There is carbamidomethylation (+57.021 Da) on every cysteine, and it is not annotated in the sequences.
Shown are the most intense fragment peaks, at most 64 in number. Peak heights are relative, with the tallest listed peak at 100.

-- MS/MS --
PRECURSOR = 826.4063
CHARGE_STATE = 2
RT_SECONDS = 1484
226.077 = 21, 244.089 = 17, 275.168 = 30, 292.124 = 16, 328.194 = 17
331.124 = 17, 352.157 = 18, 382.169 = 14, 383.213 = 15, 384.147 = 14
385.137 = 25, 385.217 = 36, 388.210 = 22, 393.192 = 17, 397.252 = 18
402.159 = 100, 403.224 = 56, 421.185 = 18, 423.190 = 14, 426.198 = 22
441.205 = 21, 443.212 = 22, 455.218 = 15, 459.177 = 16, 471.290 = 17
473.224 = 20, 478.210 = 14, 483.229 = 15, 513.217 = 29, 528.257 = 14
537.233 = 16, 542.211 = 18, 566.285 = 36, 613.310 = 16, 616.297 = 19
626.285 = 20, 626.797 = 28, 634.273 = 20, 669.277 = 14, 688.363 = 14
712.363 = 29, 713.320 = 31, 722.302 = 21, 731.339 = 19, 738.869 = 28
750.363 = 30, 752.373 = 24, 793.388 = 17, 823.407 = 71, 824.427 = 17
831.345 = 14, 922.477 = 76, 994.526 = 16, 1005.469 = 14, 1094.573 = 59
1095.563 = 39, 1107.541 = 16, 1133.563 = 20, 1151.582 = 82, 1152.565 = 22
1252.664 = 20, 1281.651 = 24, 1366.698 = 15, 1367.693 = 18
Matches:
- ASQDVGTAVAWYQQK (99%)
PTMs: none | Molecular formula: C73H110N20O24 | Theoretical neutral mass: 1650.8002 Da | Explained intensity: 47% | Bond coverage: 9 of 14 | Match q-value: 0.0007 | Taxon: Mus musculus | Measured neutral mass: 1650.798 Da
Matched peaks: 275.168 is y2+; 331.124 is int(SQD); 384.147 is b4-H2O+; 385.137 is b4-NH3+; 385.217 is y3-H2O+; 402.159 is b4+; 403.224 is y3+; 421.185 is int(AWY); 478.210 is int(WYQ); 483.229 is b5-H2O+; 566.285 is y4+; 713.320 is b8-NH3+; 738.869 is y13-NH3++; 752.373 is y5+; 823.407 is y6+; 922.477 is y7+; 1094.573 is y9+; 1133.563 is y10-H2O+; 1151.582 is y10+

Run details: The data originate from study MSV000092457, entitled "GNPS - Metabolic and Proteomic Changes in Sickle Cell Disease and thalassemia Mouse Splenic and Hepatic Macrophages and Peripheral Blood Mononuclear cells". The sample was obtained from Mus musculus. Sample conditions: material: spleen macrophages; health: beta-thalassemia; genotype: Hbbth3/+ (heterozygous beta1/beta2 globin deletion). Enzyme: trypsin. MS used: timsTOF Pro 2.